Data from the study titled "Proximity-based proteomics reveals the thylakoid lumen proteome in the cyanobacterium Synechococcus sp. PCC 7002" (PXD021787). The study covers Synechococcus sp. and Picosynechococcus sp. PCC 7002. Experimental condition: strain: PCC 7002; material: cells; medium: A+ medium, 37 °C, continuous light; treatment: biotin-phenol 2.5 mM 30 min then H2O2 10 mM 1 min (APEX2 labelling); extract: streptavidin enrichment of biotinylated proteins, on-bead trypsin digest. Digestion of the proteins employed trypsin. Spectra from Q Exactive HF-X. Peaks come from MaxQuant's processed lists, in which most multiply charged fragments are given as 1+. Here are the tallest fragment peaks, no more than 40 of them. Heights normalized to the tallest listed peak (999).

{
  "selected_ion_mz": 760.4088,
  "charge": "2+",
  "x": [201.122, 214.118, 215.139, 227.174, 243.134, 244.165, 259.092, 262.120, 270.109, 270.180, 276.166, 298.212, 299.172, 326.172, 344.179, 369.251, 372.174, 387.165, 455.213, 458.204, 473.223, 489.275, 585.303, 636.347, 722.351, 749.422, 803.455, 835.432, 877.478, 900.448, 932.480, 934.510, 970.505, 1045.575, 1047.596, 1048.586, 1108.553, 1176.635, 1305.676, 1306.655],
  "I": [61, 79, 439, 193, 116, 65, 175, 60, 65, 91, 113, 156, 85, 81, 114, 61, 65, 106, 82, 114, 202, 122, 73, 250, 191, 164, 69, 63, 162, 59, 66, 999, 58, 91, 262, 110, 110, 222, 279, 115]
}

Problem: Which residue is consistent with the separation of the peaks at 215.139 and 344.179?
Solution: The spacing of 129.040 matches glutamate (E), whose residue mass is 129.043.

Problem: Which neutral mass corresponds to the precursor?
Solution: First m/z − 1.00728, then × 2: 1518.803 Da.

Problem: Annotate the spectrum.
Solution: 934.510 (y8), 215.139 (b2), 1305.676 (y11), 1047.596 (y9), 636.347 (y5), 1176.635 (y10), 473.223 (b4), 259.092 (int EE), 749.422 (y6), 877.478 (y7), 489.275 (y4), 243.134 (int LE), 344.179 (b3), 276.166 (y2), 299.172 (int IGQ), 455.213 (b4-H2O), 326.172 (b3-H2O), 214.118 (int NV), 372.174 (int LEE), 201.122 (int VT), 262.120 (int FN)

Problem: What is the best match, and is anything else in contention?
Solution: TLEEIGQLFNVTR (firm, 99%)

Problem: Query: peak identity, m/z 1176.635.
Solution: The peak at m/z 1176.635 is y10: the last 10 residues (EIGQLFNVTR), charge 1+.